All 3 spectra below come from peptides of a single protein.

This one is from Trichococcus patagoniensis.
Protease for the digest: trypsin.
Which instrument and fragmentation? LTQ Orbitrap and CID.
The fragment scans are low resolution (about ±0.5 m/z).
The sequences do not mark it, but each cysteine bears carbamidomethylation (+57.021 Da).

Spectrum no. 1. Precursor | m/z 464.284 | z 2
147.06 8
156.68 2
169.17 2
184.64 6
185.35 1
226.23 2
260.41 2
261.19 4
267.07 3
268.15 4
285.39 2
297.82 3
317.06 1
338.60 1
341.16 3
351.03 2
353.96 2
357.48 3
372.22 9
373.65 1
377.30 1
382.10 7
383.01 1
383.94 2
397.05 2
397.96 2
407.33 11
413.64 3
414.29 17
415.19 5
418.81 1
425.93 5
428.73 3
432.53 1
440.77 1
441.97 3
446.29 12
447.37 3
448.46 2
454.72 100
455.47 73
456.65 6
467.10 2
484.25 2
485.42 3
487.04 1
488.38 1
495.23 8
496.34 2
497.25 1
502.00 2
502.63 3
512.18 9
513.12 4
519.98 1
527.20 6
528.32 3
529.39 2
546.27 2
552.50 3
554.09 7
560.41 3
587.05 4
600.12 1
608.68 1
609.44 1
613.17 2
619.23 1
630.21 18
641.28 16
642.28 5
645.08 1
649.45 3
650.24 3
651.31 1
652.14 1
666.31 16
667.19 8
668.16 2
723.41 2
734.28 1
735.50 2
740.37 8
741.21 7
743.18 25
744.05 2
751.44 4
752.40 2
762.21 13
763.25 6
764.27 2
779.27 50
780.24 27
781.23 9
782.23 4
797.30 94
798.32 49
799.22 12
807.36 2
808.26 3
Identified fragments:
| m/z | ion |
|---|---|
| 147.06 | y1+ |
| 372.22 | y6++ |
| 554.09 | b5+ |
| 630.21 | y5+ |
| 650.24 | b6-NH3+ |
| 651.31 | b6-NH3+ isotope |
| 743.18 | y6+ |
| 744.05 | y6+ isotope |
Proposed peptide: ALIQQLNK (99%)

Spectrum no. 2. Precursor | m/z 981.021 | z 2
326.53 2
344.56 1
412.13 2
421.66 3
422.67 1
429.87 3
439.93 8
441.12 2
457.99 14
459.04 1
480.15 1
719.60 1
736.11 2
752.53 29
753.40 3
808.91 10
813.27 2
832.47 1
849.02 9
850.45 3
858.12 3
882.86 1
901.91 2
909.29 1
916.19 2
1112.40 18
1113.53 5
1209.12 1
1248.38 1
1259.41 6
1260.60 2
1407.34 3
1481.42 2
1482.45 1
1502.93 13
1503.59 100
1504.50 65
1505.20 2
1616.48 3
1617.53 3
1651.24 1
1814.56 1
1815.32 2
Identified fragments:
| m/z | ion |
|---|---|
| 429.87 | a5+ |
| 439.93 | b5-H2O+ |
| 441.12 | b5-H2O+ isotope |
| 457.99 | b5+ |
| 459.04 | b5+ isotope |
| 752.53 | y12++ |
| 808.91 | y13++ |
| 849.02 | b8+ |
| 858.12 | y14++ |
| 901.91 | y15++ |
| 916.19 | y7+ |
| 1112.40 | y9+ |
| 1113.53 | y9+ isotope |
| 1259.41 | y10+ |
| 1260.60 | y10+ isotope |
| 1481.42 | b13+ |
| 1482.45 | b13+ isotope |
| 1503.59 | y12+ |
| 1504.50 | y12+ isotope |
| 1616.48 | y13+ |
| 1617.53 | y13+ isotope |
Proposed peptide: ASSVIPFFPVYCIGLYK (99%)

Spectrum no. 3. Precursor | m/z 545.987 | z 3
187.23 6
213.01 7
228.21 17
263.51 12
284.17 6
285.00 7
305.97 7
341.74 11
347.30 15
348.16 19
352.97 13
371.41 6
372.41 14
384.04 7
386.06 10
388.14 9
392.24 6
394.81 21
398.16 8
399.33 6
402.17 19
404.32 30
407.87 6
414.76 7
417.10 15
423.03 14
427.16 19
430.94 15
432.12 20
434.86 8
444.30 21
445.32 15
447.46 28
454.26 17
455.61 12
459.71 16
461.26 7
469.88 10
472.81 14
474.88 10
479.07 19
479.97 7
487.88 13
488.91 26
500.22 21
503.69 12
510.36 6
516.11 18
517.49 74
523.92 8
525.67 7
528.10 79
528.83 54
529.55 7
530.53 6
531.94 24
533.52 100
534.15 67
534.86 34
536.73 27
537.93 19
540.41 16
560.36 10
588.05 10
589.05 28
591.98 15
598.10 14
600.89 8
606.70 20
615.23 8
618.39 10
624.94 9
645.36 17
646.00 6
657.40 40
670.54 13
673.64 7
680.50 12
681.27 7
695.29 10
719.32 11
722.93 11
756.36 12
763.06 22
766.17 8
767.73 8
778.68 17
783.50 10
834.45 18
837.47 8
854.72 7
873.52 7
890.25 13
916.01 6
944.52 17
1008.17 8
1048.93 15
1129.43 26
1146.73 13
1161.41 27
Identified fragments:
| m/z | ion |
|---|---|
| 228.21 | b2+ |
| 284.17 | b5++ |
| 347.30 | y3+ |
| 454.26 | b4+ |
| 479.07 | b10++ |
| 517.49 | y5+ |
| 560.36 | b11++ |
| 589.05 | b12++ |
| 591.98 | y12++ |
| 645.36 | b13++ |
| 680.50 | y6+ |
Proposed peptide: KVLIIGASSSYGLATR (99%)

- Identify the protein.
  trans-2-enoyl-CoA reductase (NAD(+)) (C8U37_11826, A0A2T5IEH6).

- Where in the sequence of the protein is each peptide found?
  KVLIIGASSSYGLATR (43-58), ASSVIPFFPVYCIGLYK (279-295), ALIQQLNK (348-355).

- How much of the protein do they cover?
  10% of the protein: 41 of 398 residues.